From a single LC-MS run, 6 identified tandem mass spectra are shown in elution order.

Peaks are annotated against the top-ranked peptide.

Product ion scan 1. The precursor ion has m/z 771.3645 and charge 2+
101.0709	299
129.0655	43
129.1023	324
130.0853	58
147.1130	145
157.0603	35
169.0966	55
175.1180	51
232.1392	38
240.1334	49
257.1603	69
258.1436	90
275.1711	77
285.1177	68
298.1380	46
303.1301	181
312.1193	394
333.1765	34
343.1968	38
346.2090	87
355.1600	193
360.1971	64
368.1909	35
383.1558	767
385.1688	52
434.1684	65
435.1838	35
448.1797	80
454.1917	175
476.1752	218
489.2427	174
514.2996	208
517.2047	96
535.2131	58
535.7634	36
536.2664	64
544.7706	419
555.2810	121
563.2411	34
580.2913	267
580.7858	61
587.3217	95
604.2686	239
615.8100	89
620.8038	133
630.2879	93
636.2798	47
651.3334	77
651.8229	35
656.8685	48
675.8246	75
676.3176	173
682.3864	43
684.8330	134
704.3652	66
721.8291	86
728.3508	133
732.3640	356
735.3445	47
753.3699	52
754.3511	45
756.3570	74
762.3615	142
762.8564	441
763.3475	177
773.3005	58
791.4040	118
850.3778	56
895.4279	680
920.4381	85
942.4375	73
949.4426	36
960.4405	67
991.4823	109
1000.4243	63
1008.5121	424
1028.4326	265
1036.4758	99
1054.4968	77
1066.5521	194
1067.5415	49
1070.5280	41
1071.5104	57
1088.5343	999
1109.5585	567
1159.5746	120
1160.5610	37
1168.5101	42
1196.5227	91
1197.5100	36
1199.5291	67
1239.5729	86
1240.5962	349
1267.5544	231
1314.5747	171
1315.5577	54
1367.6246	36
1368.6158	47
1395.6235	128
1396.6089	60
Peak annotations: 147.1130 = y1, 333.1765 = y3, 636.2798 = y6, 735.3445 = y7, 850.3778 = y8, 949.4426 = y9, 1036.4758 = y10, 1199.5291 = y11, 1314.5747 = y12, 721.8291 = y13^2, 343.1968 = b3, 1395.6235 = b13, 129.1023 = y1-H2O, 130.0853 = y1-NH3, 258.1436 = y2-H2O, 1367.6246 = a13, 762.3615 = prec-H2O^2, 762.8564 = prec-NH3^2
Putative IDs:
* VKDYSVDVSTDGEK (90%)
Probably co-isolated: SSQMTLYKDEQGR/2 at m/z 771.86, with 175.1180 = y1, 232.1392 = y2, 303.1301 = b3, 360.1971 = y3, 434.1684 = b4, 489.2427 = y4, 535.2131 = b5, 604.2686 = y5, 732.3640 = y6, 895.4279 = y7, 1008.5121 = y8, 1109.5585 = y9, 1240.5962 = y10

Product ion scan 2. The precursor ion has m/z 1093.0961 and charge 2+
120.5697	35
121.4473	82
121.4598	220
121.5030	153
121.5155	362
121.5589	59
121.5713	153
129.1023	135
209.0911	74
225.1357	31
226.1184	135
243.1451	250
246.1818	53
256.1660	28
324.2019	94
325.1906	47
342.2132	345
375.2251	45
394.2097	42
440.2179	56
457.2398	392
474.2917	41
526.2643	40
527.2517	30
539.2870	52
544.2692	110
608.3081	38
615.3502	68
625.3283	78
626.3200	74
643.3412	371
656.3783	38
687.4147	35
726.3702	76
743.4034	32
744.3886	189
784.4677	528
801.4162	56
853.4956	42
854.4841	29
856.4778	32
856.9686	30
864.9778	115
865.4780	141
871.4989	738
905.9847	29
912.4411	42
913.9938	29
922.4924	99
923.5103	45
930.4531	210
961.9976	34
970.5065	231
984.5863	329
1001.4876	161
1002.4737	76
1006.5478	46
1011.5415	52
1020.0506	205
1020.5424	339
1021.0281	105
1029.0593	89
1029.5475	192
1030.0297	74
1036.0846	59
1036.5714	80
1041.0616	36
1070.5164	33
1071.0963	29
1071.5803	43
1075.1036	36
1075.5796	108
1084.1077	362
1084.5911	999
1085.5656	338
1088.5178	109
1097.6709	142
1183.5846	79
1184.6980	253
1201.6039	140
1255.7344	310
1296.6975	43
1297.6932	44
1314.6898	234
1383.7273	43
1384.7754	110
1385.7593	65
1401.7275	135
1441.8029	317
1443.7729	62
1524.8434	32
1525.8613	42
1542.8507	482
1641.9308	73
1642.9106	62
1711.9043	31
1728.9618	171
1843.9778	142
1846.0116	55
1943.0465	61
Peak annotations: 246.1818 = y2, 375.2251 = y3, 474.2917 = y4, 687.4147 = y6, 784.4677 = y7, 871.4989 = y8, 984.5863 = y9, 1097.6709 = y10, 1184.6980 = y11, 1255.7344 = y12, 1384.7754 = y13, 1441.8029 = y14, 1542.8507 = y15, 1641.9308 = y16, 1728.9618 = y17, 864.9778 = y17^2, 1843.9778 = y18, 922.4924 = y18^2, 1943.0465 = y19, 1036.0846 = y20^2, 243.1451 = b2, 342.2132 = b3, 457.2398 = b4, 544.2692 = b5, 643.3412 = b6, 744.3886 = b7, 801.4162 = b8, 930.4531 = b9, 1001.4876 = b10, 1088.5178 = b11, 1201.6039 = b12, 1314.6898 = b13, 1401.7275 = b14, 1711.9043 = b17, 905.9847 = b18^2, 970.5065 = b19^2, 1020.0506 = b20^2, 129.1023 = y1-H2O, 853.4956 = y8-H2O, 1524.8434 = y15-H2O, 225.1357 = b2-H2O, 226.1184 = b2-NH3, 324.2019 = b3-H2O, 325.1906 = b3-NH3, 440.2179 = b4-NH3, 526.2643 = b5-H2O, 527.2517 = b5-NH3, 625.3283 = b6-H2O, 626.3200 = b6-NH3, 726.3702 = b7-H2O, 912.4411 = b9-H2O, 1070.5164 = b11-H2O, 1183.5846 = b12-H2O, 961.9976 = b19-NH3^2, 615.3502 = a6, 1084.5911 = prec-NH3^2, 865.4780 = y17^2 13C
Putative IDs:
* NKVDSVTGEASIISPGRVEVK (99%)

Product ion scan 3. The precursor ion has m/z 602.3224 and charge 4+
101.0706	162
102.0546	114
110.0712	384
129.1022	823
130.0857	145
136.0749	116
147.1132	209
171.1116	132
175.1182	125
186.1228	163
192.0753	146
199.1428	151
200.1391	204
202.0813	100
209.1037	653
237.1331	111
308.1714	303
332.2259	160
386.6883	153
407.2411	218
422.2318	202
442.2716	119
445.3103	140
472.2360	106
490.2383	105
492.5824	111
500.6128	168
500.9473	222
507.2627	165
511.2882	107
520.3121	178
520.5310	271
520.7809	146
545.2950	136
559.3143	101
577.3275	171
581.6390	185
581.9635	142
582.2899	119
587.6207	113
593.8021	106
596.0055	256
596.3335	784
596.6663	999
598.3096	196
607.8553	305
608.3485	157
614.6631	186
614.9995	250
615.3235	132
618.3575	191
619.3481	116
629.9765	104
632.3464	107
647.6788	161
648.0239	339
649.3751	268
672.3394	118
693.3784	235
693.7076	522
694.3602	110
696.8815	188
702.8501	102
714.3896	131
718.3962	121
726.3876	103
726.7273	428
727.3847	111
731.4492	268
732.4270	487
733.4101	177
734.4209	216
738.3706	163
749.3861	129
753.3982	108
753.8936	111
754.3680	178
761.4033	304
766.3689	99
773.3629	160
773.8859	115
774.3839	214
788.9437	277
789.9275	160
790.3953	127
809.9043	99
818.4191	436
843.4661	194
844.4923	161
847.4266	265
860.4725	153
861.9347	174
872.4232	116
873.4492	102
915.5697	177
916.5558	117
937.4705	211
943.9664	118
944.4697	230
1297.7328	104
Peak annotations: 147.1132 = y1, 332.2259 = y3, 445.3103 = y4, 732.4270 = y7, 860.4725 = y8, 753.3982 = y14^2, 943.9664 = y17^2, 209.1037 = b2, 308.1714 = b3, 407.2411 = b4, 520.3121 = b5, 702.8501 = b12^2, 738.3706 = b13^2, 492.5824 = b13^3, 773.8859 = b14^2, 129.1022 = y1-H2O, 130.0857 = y1-NH3, 843.4661 = y8-NH3, 422.2318 = y8-NH3^2, 101.0706 = Q immonium, 102.0546 = E immonium, 110.0712 = H immonium, 753.8936 = y14^2 13C, 774.3839 = b14^2 13C, 944.4697 = y17^2 13C
Putative IDs:
* AHVVLPFHKEMDAAQESALGKK (99%)

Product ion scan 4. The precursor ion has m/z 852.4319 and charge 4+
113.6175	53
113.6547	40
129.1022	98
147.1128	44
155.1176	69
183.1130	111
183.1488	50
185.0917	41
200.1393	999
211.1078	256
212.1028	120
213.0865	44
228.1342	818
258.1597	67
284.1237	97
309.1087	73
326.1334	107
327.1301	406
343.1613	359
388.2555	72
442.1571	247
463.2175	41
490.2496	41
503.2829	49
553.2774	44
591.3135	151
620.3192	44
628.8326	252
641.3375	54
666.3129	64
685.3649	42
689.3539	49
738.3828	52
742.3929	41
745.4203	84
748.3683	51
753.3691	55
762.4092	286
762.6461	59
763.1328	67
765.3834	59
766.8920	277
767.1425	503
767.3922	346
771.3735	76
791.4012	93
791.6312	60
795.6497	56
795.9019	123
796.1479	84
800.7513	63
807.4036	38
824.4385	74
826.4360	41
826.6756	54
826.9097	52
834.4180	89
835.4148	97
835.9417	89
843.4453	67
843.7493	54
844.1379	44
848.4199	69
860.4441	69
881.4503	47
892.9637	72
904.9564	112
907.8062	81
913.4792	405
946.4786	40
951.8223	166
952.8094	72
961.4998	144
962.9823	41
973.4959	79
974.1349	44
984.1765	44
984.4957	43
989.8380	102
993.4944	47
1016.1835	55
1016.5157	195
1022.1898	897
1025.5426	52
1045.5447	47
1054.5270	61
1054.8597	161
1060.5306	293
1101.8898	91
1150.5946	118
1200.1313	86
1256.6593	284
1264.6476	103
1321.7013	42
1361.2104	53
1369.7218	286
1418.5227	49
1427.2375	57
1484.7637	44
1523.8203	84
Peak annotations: 147.1128 = y1, 388.2555 = y3, 503.2829 = y4, 745.4203 = y6, 860.4441 = y7, 1256.6593 = y11, 628.8326 = y11^2, 1523.8203 = y14, 762.4092 = y14^2, 835.9417 = y15^2, 892.9637 = y16^2, 961.4998 = y17^2, 641.3375 = y17^3, 1025.5426 = y18^2, 738.3828 = y19^3, 1150.5946 = y20^2, 767.3922 = y20^3, 1200.1313 = y21^2, 1264.6476 = y22^2, 843.4453 = y22^3, 913.4792 = y24^3, 1427.2375 = y25^2, 951.8223 = y25^3, 989.8380 = y26^3, 1022.1898 = y27^3, 766.8920 = y27^4, 1060.5306 = y28^3, 795.6497 = y28^4, 228.1342 = b2, 343.1613 = b3, 129.1022 = y1-H2O, 620.3192 = y11-NH3^2, 1361.2104 = y24-NH3^2, 211.1078 = b2-NH3, 326.1334 = b3-NH3, 200.1393 = a2, 185.0917 = int. DP-CO, 212.1028 = int. PN, 213.0865 = int. DP, 327.1301 = int. DPN, 442.1571 = int. DPND, 666.3129 = int. PNDPIE, 689.3539 = int. PIEVSY, 767.1425 = y27^4 13C, 795.9019 = y28^4 13C, 796.1479 = y28^4 13C2
Putative IDs:
* NLDPNDPIEVSYKHNFPGLPNGKDNKDQLK (99%)

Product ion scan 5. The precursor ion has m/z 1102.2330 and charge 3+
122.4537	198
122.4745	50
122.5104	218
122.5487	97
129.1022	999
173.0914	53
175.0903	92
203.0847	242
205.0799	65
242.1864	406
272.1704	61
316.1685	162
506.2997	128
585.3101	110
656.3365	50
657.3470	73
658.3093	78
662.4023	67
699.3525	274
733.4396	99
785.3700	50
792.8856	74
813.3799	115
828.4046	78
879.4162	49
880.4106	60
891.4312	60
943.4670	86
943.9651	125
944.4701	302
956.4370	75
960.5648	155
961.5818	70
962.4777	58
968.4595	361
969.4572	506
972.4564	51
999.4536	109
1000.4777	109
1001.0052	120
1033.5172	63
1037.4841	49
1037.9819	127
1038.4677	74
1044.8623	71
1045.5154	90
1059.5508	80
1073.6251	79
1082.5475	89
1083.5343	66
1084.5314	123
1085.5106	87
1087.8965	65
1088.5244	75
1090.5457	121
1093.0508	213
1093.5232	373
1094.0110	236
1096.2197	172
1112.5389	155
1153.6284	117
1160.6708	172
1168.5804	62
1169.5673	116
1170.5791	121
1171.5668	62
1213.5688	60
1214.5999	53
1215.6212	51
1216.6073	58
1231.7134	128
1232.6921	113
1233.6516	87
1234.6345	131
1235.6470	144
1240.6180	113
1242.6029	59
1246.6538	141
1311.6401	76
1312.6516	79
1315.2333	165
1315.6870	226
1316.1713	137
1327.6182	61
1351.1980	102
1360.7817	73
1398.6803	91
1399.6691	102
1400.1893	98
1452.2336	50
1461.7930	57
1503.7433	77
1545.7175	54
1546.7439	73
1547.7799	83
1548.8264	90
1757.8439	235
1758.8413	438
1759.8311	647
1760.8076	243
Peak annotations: 506.2997 = y4, 662.4023 = y5, 733.4396 = y6, 960.5648 = y8, 1073.6251 = y9, 1160.6708 = y10, 1231.7134 = y11, 1360.7817 = y12, 1461.7930 = y13, 1548.8264 = y14, 1153.6284 = y21^2, 1246.6538 = y22^2, 1044.8623 = y28^3, 173.0914 = b2, 813.3799 = b8, 999.4536 = b9, 1112.5389 = b10, 1213.5688 = b11, 1327.6182 = b12, 792.8856 = b14^2, 828.4046 = b15^2, 1037.4841 = b19^2, 1400.1893 = b26^2, 129.1022 = y1-H2O, 658.3093 = b7-H2O, 1096.2197 = prec-H2O^3
Putative IDs:
* TATETTAHWITNKEATSTEASINIARPYVK (99%)

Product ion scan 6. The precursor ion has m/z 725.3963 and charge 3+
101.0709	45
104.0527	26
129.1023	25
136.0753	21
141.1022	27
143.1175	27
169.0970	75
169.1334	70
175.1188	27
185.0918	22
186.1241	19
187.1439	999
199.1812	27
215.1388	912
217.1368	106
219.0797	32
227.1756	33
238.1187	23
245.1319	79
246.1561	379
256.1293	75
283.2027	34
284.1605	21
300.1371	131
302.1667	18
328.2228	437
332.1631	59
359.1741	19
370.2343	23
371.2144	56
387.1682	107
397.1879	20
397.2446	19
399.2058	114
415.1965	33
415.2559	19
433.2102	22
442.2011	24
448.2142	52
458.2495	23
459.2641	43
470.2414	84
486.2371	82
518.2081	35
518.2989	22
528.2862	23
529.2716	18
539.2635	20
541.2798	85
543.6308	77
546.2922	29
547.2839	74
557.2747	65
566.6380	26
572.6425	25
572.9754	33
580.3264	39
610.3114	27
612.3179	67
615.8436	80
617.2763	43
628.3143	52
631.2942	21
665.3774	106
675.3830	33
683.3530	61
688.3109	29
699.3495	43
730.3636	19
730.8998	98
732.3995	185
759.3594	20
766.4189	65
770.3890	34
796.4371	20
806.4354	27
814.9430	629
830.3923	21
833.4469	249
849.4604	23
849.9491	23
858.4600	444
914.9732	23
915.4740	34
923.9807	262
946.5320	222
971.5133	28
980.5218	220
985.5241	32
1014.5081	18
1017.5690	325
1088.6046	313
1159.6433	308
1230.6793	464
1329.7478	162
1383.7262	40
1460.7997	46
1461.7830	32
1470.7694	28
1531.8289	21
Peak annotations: 175.1188 = y1, 246.1561 = y2, 448.2142 = y4, 547.2839 = y5, 675.3830 = y6, 732.3995 = y7, 833.4469 = y8, 946.5320 = y9, 1017.5690 = y10, 1088.6046 = y11, 1159.6433 = y12, 580.3264 = y12^2, 1230.6793 = y13, 615.8436 = y13^2, 1329.7478 = y14, 665.3774 = y14^2, 1460.7997 = y15, 730.8998 = y15^2, 1531.8289 = y16, 766.4189 = y16^2, 814.9430 = y17^2, 858.4600 = y18^2, 923.9807 = y19^2, 980.5218 = y20^2, 215.1388 = b2, 328.2228 = b3, 459.2641 = b4, 546.2922 = b5, 529.2716 = y5-H2O, 806.4354 = y17-NH3^2, 849.4604 = y18-H2O^2, 849.9491 = y18-NH3^2, 914.9732 = y19-H2O^2, 915.4740 = y19-NH3^2, 971.5133 = y20-H2O^2, 528.2862 = b5-H2O, 187.1439 = a2, 518.2989 = a5, 141.1022 = int. PA-CO, 169.0970 = int. PA, 185.0918 = int. SP, 186.1241 = int. GK, 199.1812 = int. LL-CO, 217.1368 = int. LM-CO, 219.0797 = int. MS, 227.1756 = int. LL, 238.1187 = int. SPA-H2O, 245.1319 = int. LM, 256.1293 = int. SPA, 300.1371 = int. PAM, 332.1631 = int. LMS, 387.1682 = int. MSPA, 399.2058 = int. PAMV, 470.2414 = int. PAMVA, 541.2798 = int. PAMVAA, 104.0527 = M immonium
Putative IDs:
* TLLMSPAMVAAAALTGKVSDAR (99%)

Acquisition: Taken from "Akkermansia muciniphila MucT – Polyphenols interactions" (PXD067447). The sample derives from Akkermansia muciniphila ATCC BAA-835. Recorded for this sample: strain: MucT (ATCC BAA-835); material: cells; medium: basal medium; treatment: vehicle control; time: 12 h. The protease used was trypsin. Peptides were fragmented with HCD and the spectra were recorded on Orbitrap Exploris 480.